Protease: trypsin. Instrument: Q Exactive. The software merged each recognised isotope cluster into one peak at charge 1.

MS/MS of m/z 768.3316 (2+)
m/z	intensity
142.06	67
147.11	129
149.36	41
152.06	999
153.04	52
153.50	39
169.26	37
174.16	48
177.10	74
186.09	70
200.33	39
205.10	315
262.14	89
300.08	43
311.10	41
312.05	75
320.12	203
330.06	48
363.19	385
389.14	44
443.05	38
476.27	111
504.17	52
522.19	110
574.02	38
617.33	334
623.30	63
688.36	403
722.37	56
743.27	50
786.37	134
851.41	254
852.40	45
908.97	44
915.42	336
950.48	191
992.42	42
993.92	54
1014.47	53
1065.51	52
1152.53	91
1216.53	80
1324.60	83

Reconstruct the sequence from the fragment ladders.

The 2+ precursor ion, m/z 768.3316, has neutral mass 1534.649 Da.

y fragments, read from the C-terminus, starting with one water and one proton (19.018):
y1 147.11: +128.09 = K
y2 262.14: +115.03 = D
y3 363.19: +101.05 = T
y4 476.27: +113.08 = L/I
y5 623.30: +147.03 = M(+15.99)
y6 786.37: +163.07 = Y
y7 915.42: +129.05 = E
y8 1014.47: +99.05 = V
y10 1216.53: +202.06 = a gap consistent with A + M, or D + S
The whole peptide (MH+) lies 319.13 above the last y ion, matching a gap, left open

b ions: N-terminus first, starting mass one proton (1.007):
b2 205.10: +204.09 = a gap consistent with F + G
b3 320.12: +115.02 = D
b5 522.19: +202.07 = a gap consistent with A + M, or D + S

Sequence with mass gaps: <204.09>D<202.07>VEYM(+15.99)LTDK. Each L may be isoleucine.

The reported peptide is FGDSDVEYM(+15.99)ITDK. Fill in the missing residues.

Gap 204.09 -> FG (204.090)
Gap 202.07 -> SD (202.059)
Peptide mass: 1534.650 Da (calculated).

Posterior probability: 99%
Explained peaks: y1 (147.11) | a2 (177.10) | b2 (205.10) | y2 (262.14) | b3 (320.12) | y3 (363.19) | b4-H2O (389.14) | y4 (476.27) | b5-H2O (504.17) | b5 (522.19) | y5 (623.30) | y6-CH4SO (722.37) | y6 (786.37) | y7-CH4SO (851.41) | y7 (915.42) | y8-CH4SO (950.48) | y8 (1014.47) | y9-CH4SO (1065.51) | y10 (1216.53)